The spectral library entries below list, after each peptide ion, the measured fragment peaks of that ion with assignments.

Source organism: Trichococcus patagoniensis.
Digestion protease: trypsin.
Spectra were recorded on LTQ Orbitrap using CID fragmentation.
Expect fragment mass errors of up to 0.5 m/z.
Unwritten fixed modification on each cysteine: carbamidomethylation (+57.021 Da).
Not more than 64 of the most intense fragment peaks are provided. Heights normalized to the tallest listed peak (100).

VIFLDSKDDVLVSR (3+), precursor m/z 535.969
{224.12, 5};
{262.19, 5} y_2;
{280.90, 7};
{283.45, 6};
{305.28, 5};
{309.63, 6};
{312.29, 5};
{336.41, 12};
{346.32, 6};
{359.72, 7};
{361.18, 16} y_3;
{384.84, 9};
{402.99, 5};
{406.70, 6};
{416.45, 7};
{434.84, 10};
{439.25, 7};
{449.93, 9};
{458.76, 5};
{464.47, 8};
{471.32, 11};
{472.33, 6};
{474.56, 10};
{475.90, 12};
{489.43, 11};
{495.89, 9};
{504.26, 11};
{506.72, 9};
{508.29, 9} b_9-H2O²⁺;
{513.48, 7};
{517.25, 37} b_9²⁺;
{518.20, 31};
{520.16, 6};
{523.23, 7};
{526.68, 27};
{552.65, 5};
{556.54, 5};
{557.42, 6};
{559.55, 11};
{566.67, 10} b_10²⁺;
{567.40, 12};
{578.45, 5};
{585.63, 7};
{593.12, 10};
{596.39, 6};
{606.34, 6};
{616.45, 5};
{623.23, 13} b_11²⁺;
{624.05, 14} y_11²⁺;
{633.53, 7};
{672.66, 26} b_12²⁺;
{675.42, 6} b_6;
{676.42, 14};
{697.25, 100} y_12²⁺;
{698.19, 6};
{714.28, 6};
{739.27, 8};
{753.81, 8} y_13²⁺;
{758.83, 5};
{818.53, 5};
{871.55, 8};
{894.33, 9};
{902.46, 7};
{1132.11, 16}
Certainty: 99%

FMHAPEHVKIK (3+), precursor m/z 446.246
{129.19, 5};
{203.11, 35};
{209.03, 14} y_5³⁺ or b_3²⁺;
{251.07, 41} a_2;
{252.16, 4};
{278.81, 15};
{303.87, 6};
{309.09, 3};
{312.89, 10} y_5²⁺;
{337.05, 4};
{347.73, 58};
{353.62, 41} y_9³⁺;
{368.17, 3};
{370.12, 3};
{383.71, 11};
{391.27, 10};
{397.24, 9} y_10³⁺;
{398.27, 5};
{400.46, 6};
{411.79, 8};
{416.13, 15} b_3;
{417.00, 9};
{425.67, 18} y_7²⁺ or b_7²⁺;
{426.33, 32};
{427.92, 10};
{428.86, 20};
{429.88, 4};
{433.85, 17};
{434.72, 27};
{436.19, 11};
{437.19, 21};
{440.10, 6};
{452.33, 22} y_8-H2O²⁺;
{456.95, 10};
{461.39, 35} y_8²⁺;
{465.93, 12};
{469.19, 5};
{475.37, 8} b_8²⁺;
{481.87, 3};
{487.19, 18} y_4 or b_4;
{490.91, 27};
{520.76, 51};
{521.38, 22};
{526.21, 6};
{529.77, 100} y_9²⁺;
{530.45, 30};
{539.19, 6} b_9²⁺;
{552.13, 4};
{574.88, 4};
{586.13, 5};
{586.85, 6};
{594.92, 3};
{595.70, 22} b_10²⁺ or y_10²⁺;
{604.68, 16};
{605.28, 9};
{624.36, 3} y_5;
{671.13, 4};
{686.12, 3};
{713.13, 7} b_6;
{714.22, 3} b_6 M+1;
{799.24, 4};
{832.29, 7};
{850.32, 14} b_7 or y_7;
{851.42, 4}
Certainty: 99%